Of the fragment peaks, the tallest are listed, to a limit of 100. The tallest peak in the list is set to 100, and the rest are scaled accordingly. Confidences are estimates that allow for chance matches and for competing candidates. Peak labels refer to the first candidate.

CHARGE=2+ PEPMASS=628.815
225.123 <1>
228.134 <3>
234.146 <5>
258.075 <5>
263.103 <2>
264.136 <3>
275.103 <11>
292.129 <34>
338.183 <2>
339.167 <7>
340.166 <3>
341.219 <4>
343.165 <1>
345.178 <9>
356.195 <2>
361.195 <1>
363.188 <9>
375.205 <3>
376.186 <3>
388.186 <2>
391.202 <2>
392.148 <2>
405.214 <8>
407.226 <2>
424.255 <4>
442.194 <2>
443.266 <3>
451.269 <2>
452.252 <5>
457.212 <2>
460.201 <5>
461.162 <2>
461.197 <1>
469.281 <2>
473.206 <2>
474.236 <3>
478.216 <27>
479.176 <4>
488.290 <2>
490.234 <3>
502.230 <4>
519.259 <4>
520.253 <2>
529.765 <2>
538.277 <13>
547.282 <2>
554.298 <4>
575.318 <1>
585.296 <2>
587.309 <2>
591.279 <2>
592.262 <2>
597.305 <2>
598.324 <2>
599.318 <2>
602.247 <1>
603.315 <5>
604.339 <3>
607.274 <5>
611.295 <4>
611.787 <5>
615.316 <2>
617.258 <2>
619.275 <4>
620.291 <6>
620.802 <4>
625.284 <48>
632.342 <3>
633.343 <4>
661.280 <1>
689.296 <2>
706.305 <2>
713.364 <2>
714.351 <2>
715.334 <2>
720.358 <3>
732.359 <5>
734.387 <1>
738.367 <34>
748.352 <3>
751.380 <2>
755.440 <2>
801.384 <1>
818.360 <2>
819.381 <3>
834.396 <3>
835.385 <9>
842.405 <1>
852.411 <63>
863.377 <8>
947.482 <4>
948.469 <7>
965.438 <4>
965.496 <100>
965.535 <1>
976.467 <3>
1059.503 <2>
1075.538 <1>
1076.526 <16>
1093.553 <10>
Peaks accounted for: 228.134 [internal-LN], 234.146 [y_2], 263.103 [internal-FD], 264.136 [a_2], 275.103 [b_2-NH3], 292.129 [b_2], 341.219 [internal-LNL], 345.178 [y_3-H2O], 356.195 [internal-QLN], 363.188 [y_3], 375.205 [internal-NLF], 376.186 [internal-LFD], 388.186 [b_3-NH3], 392.148 [internal-FDE], 405.214 [b_3], 460.201 [y_4-H2O], 469.281 [internal-QLNL], 478.216 [y_4], 479.176 [internal-FDES], 488.290 [internal-LNLF], 490.234 [internal-NLFD], 502.230 [b_4-NH3], 519.259 [b_4], 538.277 [y_9-H2O++], 547.282 [y_9++], 607.274 [y_5-H2O], 615.316 [b_5-NH3], 625.284 [y_5], 632.342 [b_5], 720.358 [y_6-H2O], 738.367 [y_6], 834.396 [y_7-H2O], 835.385 [y_7-NH3], 852.411 [y_7], 947.482 [y_8-H2O], 948.469 [y_8-NH3], 965.496 [y_8], 1075.538 [y_9-H2O], 1076.526 [y_9-NH3], 1093.553 [y_9]
Matches:
1) YQLNLFDESK [0.99]
Mods: none | Theoretical neutral mass: 1255.6085 Da | Share of listed intensity explained: 75% | Bond coverage: 8 of 9 | Stretches of unproven order: S9-K10

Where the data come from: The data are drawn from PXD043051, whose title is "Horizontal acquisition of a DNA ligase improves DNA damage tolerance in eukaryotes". The analysed material came from Adineta vaga. The enzyme used for digestion was trypsin. The data come from timsTOF Pro.